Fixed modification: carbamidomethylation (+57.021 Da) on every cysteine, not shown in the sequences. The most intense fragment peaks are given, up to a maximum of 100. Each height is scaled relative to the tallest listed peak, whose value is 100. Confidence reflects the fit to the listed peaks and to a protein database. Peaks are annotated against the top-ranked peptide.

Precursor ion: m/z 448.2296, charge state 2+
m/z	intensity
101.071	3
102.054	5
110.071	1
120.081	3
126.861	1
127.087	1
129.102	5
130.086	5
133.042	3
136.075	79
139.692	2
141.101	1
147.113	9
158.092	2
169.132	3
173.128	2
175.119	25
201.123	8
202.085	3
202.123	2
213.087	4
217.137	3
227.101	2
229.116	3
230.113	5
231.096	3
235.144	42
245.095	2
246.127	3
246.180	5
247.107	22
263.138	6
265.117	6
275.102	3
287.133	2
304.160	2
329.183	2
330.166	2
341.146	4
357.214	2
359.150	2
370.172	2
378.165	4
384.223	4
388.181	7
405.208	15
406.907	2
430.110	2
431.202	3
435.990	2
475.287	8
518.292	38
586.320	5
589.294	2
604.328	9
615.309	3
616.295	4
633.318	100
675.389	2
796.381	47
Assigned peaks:
- immonium E, 102.05
- immonium Y, 136.08
- y1-NH3, 158.09
- y1, 175.12
- internal-DI-CO, 201.12
- internal-TE-H2O, 213.09
- internal-DI, 229.12
- internal-TE, 231.10
- a2, 235.14
- b2, 263.14
- y2-NH3, 287.13
- y2, 304.16
- internal-DIT, 330.17
- b3, 378.17
- y3-NH3, 388.18
- y3, 405.21
- y4, 518.29
- y5-H2O, 615.31
- y5-NH3, 616.30
- y5, 633.32
- y6, 796.38
Putative peptide: VYDITER
How sure: 0.99
Molecular formula: C39H62N10O14
Calculated monoisotopic mass: 894.4447 Da
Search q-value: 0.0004
Precursor neutral mass: 894.445 Da
Residues whose order the peaks leave open: none

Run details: Proteolysis was carried out with trypsin. MS/MS acquired on Orbitrap Fusion Lumos.